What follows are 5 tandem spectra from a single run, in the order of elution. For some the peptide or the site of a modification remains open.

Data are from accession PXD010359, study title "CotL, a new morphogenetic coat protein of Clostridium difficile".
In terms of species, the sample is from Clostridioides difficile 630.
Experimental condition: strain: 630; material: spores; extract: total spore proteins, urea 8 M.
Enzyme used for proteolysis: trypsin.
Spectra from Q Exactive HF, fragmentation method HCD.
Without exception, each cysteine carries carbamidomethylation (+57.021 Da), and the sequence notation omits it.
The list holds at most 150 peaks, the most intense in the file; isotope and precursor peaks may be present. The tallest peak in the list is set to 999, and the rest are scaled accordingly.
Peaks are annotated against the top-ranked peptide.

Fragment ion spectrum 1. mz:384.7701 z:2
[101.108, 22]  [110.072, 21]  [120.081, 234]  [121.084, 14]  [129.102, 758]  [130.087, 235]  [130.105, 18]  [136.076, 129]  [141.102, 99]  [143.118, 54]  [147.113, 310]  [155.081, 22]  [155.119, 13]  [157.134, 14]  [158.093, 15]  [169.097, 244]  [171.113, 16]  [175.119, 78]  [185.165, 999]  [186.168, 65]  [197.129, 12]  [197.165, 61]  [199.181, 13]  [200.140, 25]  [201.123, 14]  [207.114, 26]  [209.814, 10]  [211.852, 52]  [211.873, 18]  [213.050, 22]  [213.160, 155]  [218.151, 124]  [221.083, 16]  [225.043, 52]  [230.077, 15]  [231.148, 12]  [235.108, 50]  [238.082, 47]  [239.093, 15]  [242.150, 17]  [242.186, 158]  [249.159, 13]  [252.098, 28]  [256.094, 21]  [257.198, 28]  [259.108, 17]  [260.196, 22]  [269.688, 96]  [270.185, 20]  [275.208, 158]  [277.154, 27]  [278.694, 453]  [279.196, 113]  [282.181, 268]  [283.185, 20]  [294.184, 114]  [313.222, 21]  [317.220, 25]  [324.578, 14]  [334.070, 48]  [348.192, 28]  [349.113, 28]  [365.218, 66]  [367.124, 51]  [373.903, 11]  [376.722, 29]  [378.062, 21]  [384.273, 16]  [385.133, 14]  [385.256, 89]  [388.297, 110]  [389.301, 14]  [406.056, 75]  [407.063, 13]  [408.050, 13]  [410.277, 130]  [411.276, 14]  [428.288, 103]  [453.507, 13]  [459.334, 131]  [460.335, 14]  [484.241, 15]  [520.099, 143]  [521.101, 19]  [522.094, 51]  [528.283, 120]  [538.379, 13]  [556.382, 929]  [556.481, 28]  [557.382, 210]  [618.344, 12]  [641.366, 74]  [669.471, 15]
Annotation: y1 +K 147.113, y2 +K 275.208, y3 +L 388.297, y4 +A 459.334, y5 +P 556.382, y5²⁺ 278.694, y6 +I 669.471, b2 +VI 213.160, y1-H2O 129.102, y1-NH3 130.087, y2-H2O 257.198, y5-NH3²⁺ 270.185, a2 185.165, internal PA-CO 141.102, internal PA 169.097, internal LK 242.186, internal IPA 282.181, internal ALK 313.222, internal PALK 410.277, immonium K 101.108, y1-H2O M+1 130.105, a2 M+1 186.168, y5²⁺ M+1 279.196, internal IPA M+1 283.185, y3 M+1 389.301, y4 M+1 460.335, y5 M+1 557.382
Likeliest peptide: VIPALKK
Confidence: 0.95
Formula: C37H69N9O8; Bond coverage: 6 of 6; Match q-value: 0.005

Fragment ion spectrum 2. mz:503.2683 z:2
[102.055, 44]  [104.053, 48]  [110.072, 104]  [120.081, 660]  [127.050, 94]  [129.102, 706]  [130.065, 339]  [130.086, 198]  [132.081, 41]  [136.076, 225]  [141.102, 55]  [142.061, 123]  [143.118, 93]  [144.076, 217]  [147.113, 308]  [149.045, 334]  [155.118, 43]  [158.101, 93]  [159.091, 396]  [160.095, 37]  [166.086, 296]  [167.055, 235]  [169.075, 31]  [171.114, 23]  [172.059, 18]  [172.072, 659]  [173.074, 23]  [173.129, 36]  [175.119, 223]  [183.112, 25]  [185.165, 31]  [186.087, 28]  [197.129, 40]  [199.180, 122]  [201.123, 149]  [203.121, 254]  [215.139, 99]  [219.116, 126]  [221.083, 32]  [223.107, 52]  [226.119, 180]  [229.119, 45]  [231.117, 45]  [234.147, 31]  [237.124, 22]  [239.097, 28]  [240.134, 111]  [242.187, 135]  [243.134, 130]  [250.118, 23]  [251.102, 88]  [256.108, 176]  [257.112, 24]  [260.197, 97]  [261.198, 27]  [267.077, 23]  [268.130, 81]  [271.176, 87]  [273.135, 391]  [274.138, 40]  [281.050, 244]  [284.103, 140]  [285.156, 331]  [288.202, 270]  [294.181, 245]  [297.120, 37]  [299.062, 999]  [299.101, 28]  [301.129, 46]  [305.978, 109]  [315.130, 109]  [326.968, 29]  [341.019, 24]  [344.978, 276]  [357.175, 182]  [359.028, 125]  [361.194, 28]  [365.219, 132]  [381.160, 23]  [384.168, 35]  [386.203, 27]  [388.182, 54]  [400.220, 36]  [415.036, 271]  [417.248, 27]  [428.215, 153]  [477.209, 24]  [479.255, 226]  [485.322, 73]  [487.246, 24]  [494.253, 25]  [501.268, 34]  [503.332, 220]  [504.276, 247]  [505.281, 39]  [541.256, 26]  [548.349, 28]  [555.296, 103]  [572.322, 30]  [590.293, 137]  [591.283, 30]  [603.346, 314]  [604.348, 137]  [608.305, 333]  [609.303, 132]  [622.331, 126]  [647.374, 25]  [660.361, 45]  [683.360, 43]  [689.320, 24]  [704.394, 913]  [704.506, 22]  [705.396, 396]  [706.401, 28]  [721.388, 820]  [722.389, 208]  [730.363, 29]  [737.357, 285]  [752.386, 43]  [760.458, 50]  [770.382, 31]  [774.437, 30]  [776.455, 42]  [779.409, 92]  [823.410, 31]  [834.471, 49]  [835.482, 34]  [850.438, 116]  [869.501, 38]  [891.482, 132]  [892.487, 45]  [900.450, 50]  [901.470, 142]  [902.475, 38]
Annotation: y1 +K 147.113, y2 +F 294.181, y3 +A 365.219, y4²⁺ +N 240.134, y5 +E 608.305, y6 +I 721.388, y6²⁺ 361.194, y7 +I 834.471, b2 +NG 172.072, b3 +I 285.156, y1-H2O 129.102, y1-NH3 130.086, y5-H2O 590.293, y5-NH3 591.283, b3-NH3 268.130, a2 144.076, internal ENA-H2O 297.120, internal ENA 315.130, internal IEN 357.175, internal IENA 428.215, immonium E 102.055, immonium F 120.081, b2 M+1 173.074, y5 M+1 609.303, y6 M+1 722.389, y7 M+1 835.482
Likeliest peptide: NGIIENAFK
Confidence: 0.90
Formula: C45H72N12O14; Bond coverage: 7 of 8; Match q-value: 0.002

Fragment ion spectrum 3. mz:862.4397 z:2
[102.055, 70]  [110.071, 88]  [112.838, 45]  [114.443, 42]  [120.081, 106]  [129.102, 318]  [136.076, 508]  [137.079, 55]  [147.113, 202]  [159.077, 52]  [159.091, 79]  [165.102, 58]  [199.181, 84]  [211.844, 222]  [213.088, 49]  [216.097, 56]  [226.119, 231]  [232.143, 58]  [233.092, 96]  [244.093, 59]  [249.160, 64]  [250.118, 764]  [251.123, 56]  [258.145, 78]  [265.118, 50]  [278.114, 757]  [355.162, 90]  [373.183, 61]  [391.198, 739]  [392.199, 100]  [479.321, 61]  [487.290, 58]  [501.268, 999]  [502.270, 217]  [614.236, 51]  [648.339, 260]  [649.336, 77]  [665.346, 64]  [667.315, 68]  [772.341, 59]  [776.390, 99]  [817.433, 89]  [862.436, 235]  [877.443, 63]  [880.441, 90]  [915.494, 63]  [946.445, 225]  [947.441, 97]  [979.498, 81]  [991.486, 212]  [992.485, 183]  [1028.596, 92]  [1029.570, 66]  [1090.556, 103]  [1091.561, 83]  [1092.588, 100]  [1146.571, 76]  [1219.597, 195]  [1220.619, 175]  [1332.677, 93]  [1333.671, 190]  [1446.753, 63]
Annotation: nothing assigned
Likeliest peptide: no reliable match

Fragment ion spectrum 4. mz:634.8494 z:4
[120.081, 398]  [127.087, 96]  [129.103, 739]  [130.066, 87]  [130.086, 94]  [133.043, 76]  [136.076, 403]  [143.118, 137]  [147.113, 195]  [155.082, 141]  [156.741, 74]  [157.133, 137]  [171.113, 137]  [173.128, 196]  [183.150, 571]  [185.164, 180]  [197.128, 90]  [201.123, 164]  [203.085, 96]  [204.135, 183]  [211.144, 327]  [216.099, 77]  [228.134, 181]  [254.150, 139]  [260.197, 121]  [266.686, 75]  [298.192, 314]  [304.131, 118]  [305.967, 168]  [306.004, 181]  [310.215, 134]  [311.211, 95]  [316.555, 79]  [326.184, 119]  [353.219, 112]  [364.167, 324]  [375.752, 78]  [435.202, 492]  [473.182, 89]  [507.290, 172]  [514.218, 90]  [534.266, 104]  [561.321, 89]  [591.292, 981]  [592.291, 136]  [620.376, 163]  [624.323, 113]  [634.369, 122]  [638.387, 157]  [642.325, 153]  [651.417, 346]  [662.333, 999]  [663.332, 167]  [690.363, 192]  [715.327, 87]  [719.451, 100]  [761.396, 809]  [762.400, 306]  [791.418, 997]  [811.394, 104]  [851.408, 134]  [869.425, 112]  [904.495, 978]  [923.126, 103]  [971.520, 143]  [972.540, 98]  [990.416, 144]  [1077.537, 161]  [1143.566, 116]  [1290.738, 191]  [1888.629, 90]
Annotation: y1 +K 147.113, y2 +G 204.135, y3 +C 364.167, y4 +A 435.202, y5 +V 534.266, y6 +G 591.292, y7 +A 662.333, y8 +V 761.396, y10 +PI 971.520, y12 +GD 1143.566, b2 +GP 155.082, b3 +V 254.150, b7 638.387, y1-H2O 129.103, y1-NH3 130.086, b6-H2O 507.290, b7-H2O 620.376, b8-H2O 719.451, a2 127.087, internal GGT 216.099, internal VAG 228.134, internal PIV 310.215, immonium C(cam) 133.043, y6 M+1 592.291, y7 M+1 663.332, y8 M+1 762.400
Likeliest peptide: GPVATVLVQGGTLTVGDPIVAGVACGK
Confidence: 0.99
Formula: C111H190N30O35S; Bond coverage: 13 of 26; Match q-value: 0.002
Another precursor seems to contribute: MATPAGIASSIITEETAIK/3 at m/z 635.34, with b2 203.085, y2 260.197, b3 304.131, y5 561.321, b7 642.325, y6 690.363, y7 791.418, y8 904.495

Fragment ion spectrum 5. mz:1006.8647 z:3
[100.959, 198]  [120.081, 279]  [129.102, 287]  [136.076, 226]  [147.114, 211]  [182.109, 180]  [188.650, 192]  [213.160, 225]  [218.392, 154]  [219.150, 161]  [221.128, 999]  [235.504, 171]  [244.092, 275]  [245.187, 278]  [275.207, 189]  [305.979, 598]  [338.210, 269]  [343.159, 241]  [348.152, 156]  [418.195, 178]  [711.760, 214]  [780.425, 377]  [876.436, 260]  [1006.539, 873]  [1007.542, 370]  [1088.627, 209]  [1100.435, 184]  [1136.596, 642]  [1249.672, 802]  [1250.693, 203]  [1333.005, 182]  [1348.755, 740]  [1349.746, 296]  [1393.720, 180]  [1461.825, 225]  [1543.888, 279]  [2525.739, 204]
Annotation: nothing assigned
Likeliest peptide: no peptide assigned